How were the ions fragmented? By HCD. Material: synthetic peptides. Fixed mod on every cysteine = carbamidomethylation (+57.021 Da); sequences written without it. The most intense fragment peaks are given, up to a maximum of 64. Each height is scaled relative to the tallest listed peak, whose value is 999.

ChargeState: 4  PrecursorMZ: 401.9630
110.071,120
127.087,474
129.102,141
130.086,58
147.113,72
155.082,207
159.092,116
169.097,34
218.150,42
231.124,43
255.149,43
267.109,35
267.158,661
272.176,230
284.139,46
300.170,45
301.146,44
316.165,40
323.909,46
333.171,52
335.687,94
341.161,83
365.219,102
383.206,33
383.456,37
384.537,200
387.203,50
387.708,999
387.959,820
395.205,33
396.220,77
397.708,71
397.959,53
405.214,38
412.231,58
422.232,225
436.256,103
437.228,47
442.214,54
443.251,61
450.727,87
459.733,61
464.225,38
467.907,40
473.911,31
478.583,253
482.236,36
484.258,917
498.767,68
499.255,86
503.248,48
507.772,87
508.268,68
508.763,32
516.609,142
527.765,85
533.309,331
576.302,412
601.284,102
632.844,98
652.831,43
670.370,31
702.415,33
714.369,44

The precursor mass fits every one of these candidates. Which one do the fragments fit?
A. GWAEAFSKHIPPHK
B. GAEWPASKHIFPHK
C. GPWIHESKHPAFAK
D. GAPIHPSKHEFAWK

C

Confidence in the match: secure
Peaks accounted for:
- 387.708: y13++++
- 484.258: y12+++
- 387.959: y13++++ M+1
- 267.158: y5++
- 127.087: a2
- 576.302: y10++
- 533.309: y5
- 272.176: internal WI-CO
- 422.232: y11+++
- 155.082: b2
- 384.537: y10+++
- 516.609: y13+++
- 129.102: y1-H2O
- 110.071: imm(H)
- 159.092: imm(W)
- 436.256: y4
- 365.219: y3
- 632.844: y11++
- 335.687: y6++
- 507.772: y9++
- 499.255: y9-NH3++
- 527.765: b9-H2O++
- 341.161: b3
- 147.113: y1
- 397.708: p-NH3++++
- 498.767: y9-H2O++
- 443.251: y8++
- 130.086: y1-NH3
- 397.959: p-NH3++++ M+1
- 387.203: internal PAFA
- 437.228: internal WIH
- 284.139: internal PW
- 300.170: internal WI
- 218.150: y2
- 316.165: internal PAF
- 482.236: internal HESK
- 267.109: internal HE
- 169.097: internal PA
- 670.370: y6